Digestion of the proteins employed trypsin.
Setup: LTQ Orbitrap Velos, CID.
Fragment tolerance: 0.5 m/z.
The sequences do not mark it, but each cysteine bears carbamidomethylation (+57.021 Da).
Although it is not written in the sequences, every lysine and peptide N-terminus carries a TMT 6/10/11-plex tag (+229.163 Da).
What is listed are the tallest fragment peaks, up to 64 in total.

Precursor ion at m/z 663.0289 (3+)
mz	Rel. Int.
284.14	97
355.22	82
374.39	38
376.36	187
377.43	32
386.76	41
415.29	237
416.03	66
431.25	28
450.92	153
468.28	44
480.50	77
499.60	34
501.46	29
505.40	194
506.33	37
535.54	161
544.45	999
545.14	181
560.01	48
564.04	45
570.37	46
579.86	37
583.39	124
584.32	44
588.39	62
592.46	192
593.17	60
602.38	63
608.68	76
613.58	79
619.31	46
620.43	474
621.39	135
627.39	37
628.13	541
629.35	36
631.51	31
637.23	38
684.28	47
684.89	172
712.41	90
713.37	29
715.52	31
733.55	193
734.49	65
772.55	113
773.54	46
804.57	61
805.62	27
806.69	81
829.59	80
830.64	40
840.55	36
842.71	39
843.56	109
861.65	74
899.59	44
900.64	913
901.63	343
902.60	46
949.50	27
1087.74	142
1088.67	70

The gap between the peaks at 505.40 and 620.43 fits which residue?
The gap comes to 115.03. The residue that fits is aspartate (D), residue mass 115.03.

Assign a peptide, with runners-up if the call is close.
#1 AAESALGAPEGALDEK 0.99

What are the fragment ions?
544.45  y8(2+)
900.64  b8
628.13  b12(2+)
620.43  y3
901.63  b8+i
415.29  b7(2+)
505.40  y2
733.55  y4
592.46  b11(2+)
376.36  y1
535.54  y8-H2O(2+)
450.92  b8(2+)
1087.74  y8
621.39  y3+i
583.39  b11-H2O(2+)
772.55  b6
843.56  y6-H2O
806.69  b15(2+)
829.59  b7
861.65  y6
1088.67  y8+i
734.49  y4+i
588.39  b4
804.57  y5
570.37  b4-H2O
773.54  b6+i
564.04  b10(2+)
830.64  b7+i
506.33  y2+i
579.86  y9(2+)
377.43  y1+i
631.51  a5
715.52  y4-H2O
501.46  b3
805.62  y5+i

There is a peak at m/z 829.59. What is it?
The peak at m/z 829.59 belongs to b7, i.e. the first 7 residues (AAESALG), charge 1+.

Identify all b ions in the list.
b3, b4, b6, b7, b8, b10, b11, b12 and b15.

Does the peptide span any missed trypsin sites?
The peptide contains none.